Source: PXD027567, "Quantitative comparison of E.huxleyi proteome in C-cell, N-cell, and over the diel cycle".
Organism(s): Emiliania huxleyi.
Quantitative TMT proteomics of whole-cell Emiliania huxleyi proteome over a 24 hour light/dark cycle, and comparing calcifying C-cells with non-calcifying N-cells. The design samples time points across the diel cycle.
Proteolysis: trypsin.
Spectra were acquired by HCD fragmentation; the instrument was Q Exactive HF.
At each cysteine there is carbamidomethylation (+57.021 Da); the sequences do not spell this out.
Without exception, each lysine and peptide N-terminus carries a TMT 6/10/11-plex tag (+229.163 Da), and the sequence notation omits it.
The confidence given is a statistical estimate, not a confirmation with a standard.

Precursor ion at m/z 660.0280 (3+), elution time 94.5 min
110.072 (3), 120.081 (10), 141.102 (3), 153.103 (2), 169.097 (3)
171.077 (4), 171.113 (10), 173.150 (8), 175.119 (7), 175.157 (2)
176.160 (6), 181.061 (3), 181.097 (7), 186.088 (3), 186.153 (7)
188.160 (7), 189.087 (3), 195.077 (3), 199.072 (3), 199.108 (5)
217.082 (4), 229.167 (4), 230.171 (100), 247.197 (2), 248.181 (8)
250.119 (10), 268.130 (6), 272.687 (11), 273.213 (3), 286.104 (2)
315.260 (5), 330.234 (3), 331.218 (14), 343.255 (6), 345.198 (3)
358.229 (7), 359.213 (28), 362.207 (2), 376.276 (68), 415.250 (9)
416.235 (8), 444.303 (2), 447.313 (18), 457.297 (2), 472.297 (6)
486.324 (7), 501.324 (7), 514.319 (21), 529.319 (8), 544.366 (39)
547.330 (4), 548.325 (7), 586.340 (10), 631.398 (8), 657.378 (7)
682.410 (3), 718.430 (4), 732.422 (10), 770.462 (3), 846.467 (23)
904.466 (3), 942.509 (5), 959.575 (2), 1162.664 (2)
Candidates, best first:
1) QGVFANPTSESSPAK, almost certain
Precursor error: +2.5 ppm; Explained intensity: 56%; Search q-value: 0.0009; Precursor neutral mass: 1977.062 Da; Stretches of unproven order: F4-A5, P7-E10
Annotation: [(376.276, "y1"), (447.313, "y2"), (544.366, "y3"), (272.687, "y3(2+)"), (631.398, "y4"), (718.430, "y5"), (358.229, "b1"), (415.250, "b2"), (514.319, "b3"), (732.422, "b5"), (846.467, "b6"), (330.234, "a1"), (486.324, "a3"), (120.081, "imm. F"), (230.171, "cleaved tag")]
Looks chimeric with: ELNALGDK/2 at m/z 659.39, with b2 472.297, y3 548.325, b3 586.340, b4 657.378, b5 770.462, b7 942.509, y7 959.575